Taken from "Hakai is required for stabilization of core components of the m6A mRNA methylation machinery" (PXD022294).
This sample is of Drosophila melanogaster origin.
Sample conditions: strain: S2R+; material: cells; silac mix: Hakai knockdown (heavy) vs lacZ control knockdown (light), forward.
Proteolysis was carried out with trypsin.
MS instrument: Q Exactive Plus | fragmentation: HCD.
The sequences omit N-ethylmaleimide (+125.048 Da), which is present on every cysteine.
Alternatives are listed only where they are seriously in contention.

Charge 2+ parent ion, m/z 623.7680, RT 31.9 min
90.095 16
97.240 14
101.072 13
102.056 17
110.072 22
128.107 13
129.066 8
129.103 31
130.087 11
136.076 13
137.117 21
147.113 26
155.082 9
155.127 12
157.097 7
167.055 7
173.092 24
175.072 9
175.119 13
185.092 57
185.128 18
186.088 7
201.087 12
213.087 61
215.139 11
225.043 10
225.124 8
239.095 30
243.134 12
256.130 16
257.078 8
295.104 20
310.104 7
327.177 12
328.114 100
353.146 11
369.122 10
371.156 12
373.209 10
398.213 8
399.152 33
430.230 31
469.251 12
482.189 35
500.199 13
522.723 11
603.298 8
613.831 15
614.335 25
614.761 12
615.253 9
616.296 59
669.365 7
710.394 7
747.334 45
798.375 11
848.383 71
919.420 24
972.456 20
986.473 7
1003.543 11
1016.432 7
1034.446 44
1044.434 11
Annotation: 147.113 y1 +K, 373.209 y3 +PE, 430.230 y4 +G, 616.296 y6 +GE, 747.334 y7 +M, 848.383 y8 +T, 919.420 y9 +A, 1034.446 y10 +D, 213.087 b2 +(+26.02)-AD, 328.114 b3 +D, 399.152 b4 +A, 500.199 b5 +T, 129.103 y1-18, 130.087 y1-17, 1016.432 y10-18, 310.104 b3-18, 482.189 b5-18, 185.092 a2, 371.156 a4, 614.761 p-18(2+), 615.253 p-17(2+), 155.082 internal-GP, 173.092 internal-AT, 102.056 Imm-E
Best candidate: (+26.02)-ADDATMGEGPEK (moderate, 80%)